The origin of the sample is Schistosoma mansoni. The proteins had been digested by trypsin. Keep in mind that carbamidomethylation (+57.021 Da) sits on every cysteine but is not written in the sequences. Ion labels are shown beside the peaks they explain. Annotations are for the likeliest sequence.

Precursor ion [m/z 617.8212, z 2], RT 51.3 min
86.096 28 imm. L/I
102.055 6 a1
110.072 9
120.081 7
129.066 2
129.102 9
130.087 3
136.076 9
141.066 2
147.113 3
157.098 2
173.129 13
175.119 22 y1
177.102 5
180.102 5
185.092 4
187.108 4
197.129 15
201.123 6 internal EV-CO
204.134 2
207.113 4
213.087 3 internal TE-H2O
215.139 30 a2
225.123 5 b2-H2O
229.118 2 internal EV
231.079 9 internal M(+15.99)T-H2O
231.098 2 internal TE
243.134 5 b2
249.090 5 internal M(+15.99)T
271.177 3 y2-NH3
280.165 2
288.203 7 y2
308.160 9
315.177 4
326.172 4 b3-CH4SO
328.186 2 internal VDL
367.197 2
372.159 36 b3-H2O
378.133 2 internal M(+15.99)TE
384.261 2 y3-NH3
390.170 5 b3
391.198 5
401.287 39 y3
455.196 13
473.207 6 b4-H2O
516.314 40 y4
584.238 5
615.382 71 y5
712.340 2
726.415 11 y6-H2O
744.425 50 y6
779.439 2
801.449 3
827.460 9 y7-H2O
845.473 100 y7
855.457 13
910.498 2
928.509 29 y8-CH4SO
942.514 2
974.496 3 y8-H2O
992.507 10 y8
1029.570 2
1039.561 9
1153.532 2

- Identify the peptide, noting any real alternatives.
  #1 ELM(+15.99)TEVDLLR (confidence 0.99)

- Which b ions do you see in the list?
  b2 and b3.

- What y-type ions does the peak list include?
  y1, y2, y3, y4, y5, y6, y7 and y8.

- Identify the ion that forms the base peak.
  The signal at m/z 845.473 is annotated y7: the last 7 residues (TEVDLLR), charge 1+.